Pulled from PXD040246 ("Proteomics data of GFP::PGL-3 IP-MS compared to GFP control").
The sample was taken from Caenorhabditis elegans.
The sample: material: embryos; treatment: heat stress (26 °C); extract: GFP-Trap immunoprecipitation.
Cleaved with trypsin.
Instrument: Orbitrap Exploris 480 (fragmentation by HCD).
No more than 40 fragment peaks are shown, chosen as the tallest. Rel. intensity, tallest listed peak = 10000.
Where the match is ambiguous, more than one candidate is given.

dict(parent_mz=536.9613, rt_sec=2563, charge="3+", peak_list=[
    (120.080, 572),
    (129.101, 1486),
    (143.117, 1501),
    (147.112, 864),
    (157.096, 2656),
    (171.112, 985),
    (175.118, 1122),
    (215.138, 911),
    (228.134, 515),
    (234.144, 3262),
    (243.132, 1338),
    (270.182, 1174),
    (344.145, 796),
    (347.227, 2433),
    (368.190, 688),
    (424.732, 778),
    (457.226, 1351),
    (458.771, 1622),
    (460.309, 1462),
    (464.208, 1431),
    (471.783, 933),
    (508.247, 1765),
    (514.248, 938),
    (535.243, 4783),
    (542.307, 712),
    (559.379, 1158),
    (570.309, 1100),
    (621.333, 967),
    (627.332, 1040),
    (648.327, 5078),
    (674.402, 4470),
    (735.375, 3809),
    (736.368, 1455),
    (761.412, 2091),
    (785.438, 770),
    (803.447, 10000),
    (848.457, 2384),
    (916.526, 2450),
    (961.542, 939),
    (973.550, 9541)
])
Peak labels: y1 = 175.118; y4 = 464.208; y5 = 535.243; y6 = 648.327; y7 = 761.412; b4 = 508.247; b5 = 621.333; b6 = 735.375; b6++ = 368.190; b7 = 848.457; b7++ = 424.732; b8 = 961.542; y10-H2O++ = 542.307
Top candidate: HIEQLNILIASSDR, probability 99%
Molecular formula: C69H117N21O23; Theoretical neutral mass: 1607.8631 Da; Precursor mass error: -0.7 ppm; Intensity explained: 32%; Backbone bonds with an ion: 8 of 13; Taxon: Caenorhabditis elegans